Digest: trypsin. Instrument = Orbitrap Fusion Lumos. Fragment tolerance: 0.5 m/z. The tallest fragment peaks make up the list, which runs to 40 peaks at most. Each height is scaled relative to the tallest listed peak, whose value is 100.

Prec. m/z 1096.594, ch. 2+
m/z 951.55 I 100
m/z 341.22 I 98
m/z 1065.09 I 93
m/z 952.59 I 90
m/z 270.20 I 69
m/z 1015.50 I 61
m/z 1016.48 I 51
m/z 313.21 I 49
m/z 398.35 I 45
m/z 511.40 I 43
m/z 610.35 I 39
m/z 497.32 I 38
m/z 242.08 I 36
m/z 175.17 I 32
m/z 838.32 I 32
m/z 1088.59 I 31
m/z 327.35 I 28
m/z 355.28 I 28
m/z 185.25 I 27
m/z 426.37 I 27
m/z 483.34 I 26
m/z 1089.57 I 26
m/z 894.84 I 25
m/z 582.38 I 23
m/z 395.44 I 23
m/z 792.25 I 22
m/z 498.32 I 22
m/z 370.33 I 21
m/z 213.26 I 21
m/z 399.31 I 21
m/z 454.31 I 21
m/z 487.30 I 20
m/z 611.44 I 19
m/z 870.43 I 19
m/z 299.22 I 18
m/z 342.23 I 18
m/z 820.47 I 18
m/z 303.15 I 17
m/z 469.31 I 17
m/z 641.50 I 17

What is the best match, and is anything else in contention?
VLGAIGVVETTHPVNM[Oxidation]AALQR (probable, 85%); or VLGAIGVVETTHPVNMASLQR (unlikely, 15%)
The evidence is split between these peptides.

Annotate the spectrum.
175.17 is y1+, 303.15 is y2+, 487.30 is y4+, 1015.50 is y9+, 792.25 is y14++, 870.43 is y16++, 213.26 is b2+, 270.20 is b3+, 341.22 is b4+, 454.31 is b5+, 511.40 is b6+, 610.35 is b7+, 398.35 is y3-H2O+, 469.31 is y4-H2O+, 820.47 is b9-H2O+, 185.25 is a2+, 242.08 is a3+, 313.21 is a4+, 426.37 is a5+, 483.34 is a6+, 582.38 is a7+, 611.44 is b7+ isotope

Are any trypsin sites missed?
Missed cleavages: none.